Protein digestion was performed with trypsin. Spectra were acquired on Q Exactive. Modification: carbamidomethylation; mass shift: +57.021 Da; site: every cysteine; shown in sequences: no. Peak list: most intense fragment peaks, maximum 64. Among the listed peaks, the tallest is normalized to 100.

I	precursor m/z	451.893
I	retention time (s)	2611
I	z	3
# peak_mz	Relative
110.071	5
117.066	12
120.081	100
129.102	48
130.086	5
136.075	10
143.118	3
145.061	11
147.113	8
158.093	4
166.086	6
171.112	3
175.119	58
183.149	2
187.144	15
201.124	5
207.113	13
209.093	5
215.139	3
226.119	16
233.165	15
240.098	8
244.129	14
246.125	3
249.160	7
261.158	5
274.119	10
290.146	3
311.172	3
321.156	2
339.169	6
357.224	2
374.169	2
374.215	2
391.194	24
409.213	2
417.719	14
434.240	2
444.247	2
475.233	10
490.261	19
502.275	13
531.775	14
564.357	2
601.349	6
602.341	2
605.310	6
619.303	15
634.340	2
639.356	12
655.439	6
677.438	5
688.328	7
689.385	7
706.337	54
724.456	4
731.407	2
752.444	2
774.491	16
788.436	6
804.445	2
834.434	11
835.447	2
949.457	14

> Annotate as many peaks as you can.
mz,ion
120.081,Imm-F
175.119,y1
706.337,y6
391.194,y3
490.261,y4
619.303,y5
233.165,int(FL-CO)
949.457,y8
417.719,y7++
531.775,y9++
244.129,int(DK)
117.066,a2
834.434,y7
145.061,b2
274.119,b3-H2O
475.233,y8++
688.328,y6-H2O
605.310,y10++
201.124,int(VT)
261.158,int(FL)
158.093,y1-NH3
290.146,y2
444.247,int(LDKS)
374.169,y3-NH3

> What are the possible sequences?
GSFLDKSEVTDR [high]

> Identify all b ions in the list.
b2.

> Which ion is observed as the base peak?
The ion at m/z 120.081 is Imm-F, corresponding to the immonium ion of phenylalanine.